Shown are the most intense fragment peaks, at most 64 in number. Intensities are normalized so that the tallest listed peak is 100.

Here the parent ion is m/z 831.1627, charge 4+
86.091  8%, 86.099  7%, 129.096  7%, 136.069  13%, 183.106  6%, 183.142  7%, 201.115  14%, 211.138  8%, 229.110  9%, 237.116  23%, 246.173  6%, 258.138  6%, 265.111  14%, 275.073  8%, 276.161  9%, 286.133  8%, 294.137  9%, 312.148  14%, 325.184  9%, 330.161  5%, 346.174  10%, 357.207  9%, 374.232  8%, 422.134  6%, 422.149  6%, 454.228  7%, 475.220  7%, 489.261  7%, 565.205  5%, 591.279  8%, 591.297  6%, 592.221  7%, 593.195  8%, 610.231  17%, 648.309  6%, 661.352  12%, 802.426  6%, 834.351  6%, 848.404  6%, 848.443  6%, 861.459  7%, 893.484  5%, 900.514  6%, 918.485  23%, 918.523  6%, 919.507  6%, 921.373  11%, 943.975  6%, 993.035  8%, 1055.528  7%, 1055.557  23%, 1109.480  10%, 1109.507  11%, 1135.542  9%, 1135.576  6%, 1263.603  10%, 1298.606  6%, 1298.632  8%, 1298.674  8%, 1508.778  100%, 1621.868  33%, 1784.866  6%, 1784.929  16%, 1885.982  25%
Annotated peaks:
- y4, 489.26
- y6, 661.35
- y8, 861.46
- y9, 918.49
- y10, 1055.56
- y12, 1298.63
- y14, 1508.78
- y15, 1621.87
- y16, 1784.93
- y17, 1885.98
- y18^2+, 993.04
- y21^2+, 1135.58
- b5, 610.23
- b10, 1109.48
- y3-NH3, 357.21
- y15-H2O^2+, 802.43
- b5-H2O, 592.22
- b5-NH3, 593.20
- b7-H2O, 834.35
- b8-H2O, 921.37
- C(cam)NF internal, 422.15
- PINE internal, 454.23
- PINEHG internal, 648.31
- immonium L/I, 86.10
Proposed peptide: STC(cam)NFLESLGVEVTYLPINEHGSITADQVK
How sure: very likely
Modified residues: carbamidomethylation on C3
Calculated mass: 3320.6235 Da
Precursor error: -0.5 ppm
Intensity explained: 53%
Backbone bonds with an ion: 14 of 29
Organism: Helicobacter pylori

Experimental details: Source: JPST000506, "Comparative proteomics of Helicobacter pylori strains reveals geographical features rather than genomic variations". Recorded for this sample: organism: Helicobacter pylori. Enzymatic digestion was performed using trypsin.